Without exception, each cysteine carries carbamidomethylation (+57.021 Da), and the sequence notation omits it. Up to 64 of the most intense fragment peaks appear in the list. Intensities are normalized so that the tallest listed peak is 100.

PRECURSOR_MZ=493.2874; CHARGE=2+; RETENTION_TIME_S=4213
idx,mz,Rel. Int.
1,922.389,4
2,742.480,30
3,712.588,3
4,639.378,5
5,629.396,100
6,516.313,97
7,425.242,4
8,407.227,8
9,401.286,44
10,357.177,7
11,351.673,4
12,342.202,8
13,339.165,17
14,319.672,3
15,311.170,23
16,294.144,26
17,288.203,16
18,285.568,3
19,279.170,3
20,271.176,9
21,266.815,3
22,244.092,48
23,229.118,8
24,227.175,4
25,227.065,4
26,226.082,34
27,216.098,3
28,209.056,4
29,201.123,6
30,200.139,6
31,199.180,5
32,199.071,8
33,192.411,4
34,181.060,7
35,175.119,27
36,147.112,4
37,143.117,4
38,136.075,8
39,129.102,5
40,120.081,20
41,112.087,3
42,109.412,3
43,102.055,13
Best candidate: ENILDILR
Confidence: weak, 50%
Alternative assignments: ENIIDILR [weak, 50%]
Mass alone cannot separate the I and L versions.
Fragment matches (first sequence):
| m/z | ion |
|---|---|
| 102.055 | a1 |
| 112.087 | R-NH3 immonium |
| 175.119 | y1 |
| 199.180 | int IL-CO |
| 201.123 | int LD-CO |
| 216.098 | a2 |
| 226.082 | b2-H2O |
| 227.065 | b2-NH3 |
| 227.175 | int IL |
| 229.118 | int LD |
| 244.092 | b2 |
| 271.176 | y2-NH3 |
| 288.203 | y2 |
| 339.165 | b3-H2O |
| 342.202 | int ILD |
| 357.177 | b3 |
| 401.286 | y3 |
| 516.313 | y4 |
| 629.396 | y5 |
| 742.480 | y6 |

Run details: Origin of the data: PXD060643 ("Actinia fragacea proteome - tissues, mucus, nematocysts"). Sample source (organism): Actinia fragacea. Recorded for this sample: material: nematocysts; extract: SDT buffer protein extract, trypsin digest. Enzyme used for proteolysis: trypsin. Instrument used: Q Exactive HF.